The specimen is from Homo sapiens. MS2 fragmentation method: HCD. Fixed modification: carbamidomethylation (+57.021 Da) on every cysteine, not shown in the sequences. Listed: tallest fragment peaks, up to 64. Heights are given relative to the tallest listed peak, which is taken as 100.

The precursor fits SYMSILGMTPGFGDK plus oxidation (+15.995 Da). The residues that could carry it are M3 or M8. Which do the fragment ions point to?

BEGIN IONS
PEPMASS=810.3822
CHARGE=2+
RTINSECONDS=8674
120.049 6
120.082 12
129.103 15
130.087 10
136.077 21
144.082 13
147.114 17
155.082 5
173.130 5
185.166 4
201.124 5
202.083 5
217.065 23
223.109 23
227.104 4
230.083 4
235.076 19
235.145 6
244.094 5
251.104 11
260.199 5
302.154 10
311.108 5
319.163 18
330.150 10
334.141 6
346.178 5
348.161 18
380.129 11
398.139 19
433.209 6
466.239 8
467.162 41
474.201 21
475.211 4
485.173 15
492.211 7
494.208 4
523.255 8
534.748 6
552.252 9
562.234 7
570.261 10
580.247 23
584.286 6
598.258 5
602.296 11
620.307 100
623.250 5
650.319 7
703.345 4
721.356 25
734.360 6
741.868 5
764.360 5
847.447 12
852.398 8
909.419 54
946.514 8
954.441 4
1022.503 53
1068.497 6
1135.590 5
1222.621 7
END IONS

M3 fits b3+ at 398.139, y9+ at 909.419 and y10+ at 1022.503; the alternative, M8, fails to. It sits on M3: SYM(ox)SILGMTPGFGDK.

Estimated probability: 0.99
Labelled peaks:
ion	m/z
immonium F	120.082
y1-H2O+	129.103
y1-NH3+	130.087
immonium Y	136.077
y1+	147.114
internal-PG	155.082
internal-SI-CO	173.130
internal-SI	201.124
internal-M(ox)S-H2O	217.065
a2+	223.109
internal-M(ox)S	235.076
b2+	251.104
internal-LGM	302.154
internal-YM(ox)	311.108
y3+	319.163
internal-MTP	330.150
b3-CH4SO+	334.141
internal-M(ox)SI	348.161
b3-H2O+	380.129
b3+	398.139
b4-H2O+	467.162
internal-PGFGD	474.201
b4+	485.173
y5+	523.255
a5+	570.261
b5-H2O+	580.247
b5+	598.258
y6-H2O+	602.296
y6+	620.307
y7-H2O+	703.345
y7+	721.356
y8+	852.398
y9+	909.419
y10+	1022.503
y11+	1135.590
y12+	1222.621